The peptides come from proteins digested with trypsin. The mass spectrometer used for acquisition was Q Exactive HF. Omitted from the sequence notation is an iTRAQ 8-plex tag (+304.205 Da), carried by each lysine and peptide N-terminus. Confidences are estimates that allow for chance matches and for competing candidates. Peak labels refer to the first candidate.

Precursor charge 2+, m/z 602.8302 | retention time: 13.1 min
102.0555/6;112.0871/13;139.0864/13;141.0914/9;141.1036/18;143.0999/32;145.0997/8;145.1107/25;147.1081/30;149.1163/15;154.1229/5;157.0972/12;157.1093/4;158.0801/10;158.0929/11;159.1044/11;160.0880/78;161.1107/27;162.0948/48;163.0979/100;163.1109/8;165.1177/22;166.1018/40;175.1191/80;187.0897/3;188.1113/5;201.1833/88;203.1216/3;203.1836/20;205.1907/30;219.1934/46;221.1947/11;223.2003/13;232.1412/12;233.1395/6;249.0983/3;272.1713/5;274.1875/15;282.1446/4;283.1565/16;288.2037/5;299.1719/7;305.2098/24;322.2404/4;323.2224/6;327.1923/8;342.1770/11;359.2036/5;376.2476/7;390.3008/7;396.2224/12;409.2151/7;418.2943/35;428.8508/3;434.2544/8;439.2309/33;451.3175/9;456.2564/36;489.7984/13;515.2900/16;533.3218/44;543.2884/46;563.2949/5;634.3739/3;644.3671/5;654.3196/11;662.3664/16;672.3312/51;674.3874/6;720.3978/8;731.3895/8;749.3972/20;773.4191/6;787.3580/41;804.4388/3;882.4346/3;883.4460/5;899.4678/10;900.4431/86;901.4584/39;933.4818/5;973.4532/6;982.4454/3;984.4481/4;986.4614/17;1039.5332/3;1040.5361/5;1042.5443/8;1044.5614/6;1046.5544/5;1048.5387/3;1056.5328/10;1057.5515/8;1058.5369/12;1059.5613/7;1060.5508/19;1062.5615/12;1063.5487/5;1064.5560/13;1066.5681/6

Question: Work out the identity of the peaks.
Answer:
imm E 102.0555
imm R-NH3 112.0871
y1-H2O 157.1093
y1-NH3 158.0929
y1 175.1191
SPP internal 282.1446
tag ion 305.2098
y3-NH3 342.1770
y3 359.2036
a1 390.3008
b1 418.2943
y4-NH3 439.2309
y4 456.2564
b2 533.3218
y5 543.2884
a3 634.3739
y6-H2O 654.3196
b3 662.3664
y6 672.3312
b4-H2O 731.3895
b4 749.3972
y7 787.3580

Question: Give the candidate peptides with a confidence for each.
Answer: LDESPPSR 90%